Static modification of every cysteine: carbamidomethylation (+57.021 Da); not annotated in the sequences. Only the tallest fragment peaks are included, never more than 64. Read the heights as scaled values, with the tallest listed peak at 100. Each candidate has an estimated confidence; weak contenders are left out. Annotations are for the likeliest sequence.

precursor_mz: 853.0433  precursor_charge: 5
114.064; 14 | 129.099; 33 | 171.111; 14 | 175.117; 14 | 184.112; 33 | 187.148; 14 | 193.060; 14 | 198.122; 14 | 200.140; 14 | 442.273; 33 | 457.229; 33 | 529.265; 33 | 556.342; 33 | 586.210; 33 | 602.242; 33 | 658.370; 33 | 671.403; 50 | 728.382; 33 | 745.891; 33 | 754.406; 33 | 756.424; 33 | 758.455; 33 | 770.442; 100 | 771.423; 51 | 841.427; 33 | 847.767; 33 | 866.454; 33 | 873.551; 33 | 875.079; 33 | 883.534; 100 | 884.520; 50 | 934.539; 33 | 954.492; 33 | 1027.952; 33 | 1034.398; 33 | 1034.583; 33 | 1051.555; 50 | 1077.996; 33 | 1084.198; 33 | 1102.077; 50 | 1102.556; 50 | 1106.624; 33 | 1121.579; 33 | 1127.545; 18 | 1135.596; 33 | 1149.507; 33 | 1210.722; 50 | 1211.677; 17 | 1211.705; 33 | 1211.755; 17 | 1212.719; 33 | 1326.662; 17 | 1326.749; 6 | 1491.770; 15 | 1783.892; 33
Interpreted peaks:
- y6, 671.403
- y7 +S, 758.455
- y11, 1210.722
- b5, 556.342
- b7 +DV, 770.442
- b8 +L, 883.534
- b8++, 442.273
- b11-NH3, 1135.596
Candidate peptides:
1. IKSNLDVLPDGNSDELGEQHSFGKIELDPELLSALDKPK, 0.60
Precursor neutral mass: 4260.180 Da

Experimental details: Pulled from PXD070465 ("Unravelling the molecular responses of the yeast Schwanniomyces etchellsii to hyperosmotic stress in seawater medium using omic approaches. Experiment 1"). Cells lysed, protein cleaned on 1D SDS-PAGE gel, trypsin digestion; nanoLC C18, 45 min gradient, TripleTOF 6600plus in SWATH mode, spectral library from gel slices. The sample: organism: Schwanniomyces etchellsii; strain: CECT 11406; material: yeast cells. Digested with trypsin. What were the spectra measured on? TripleTOF 6600+.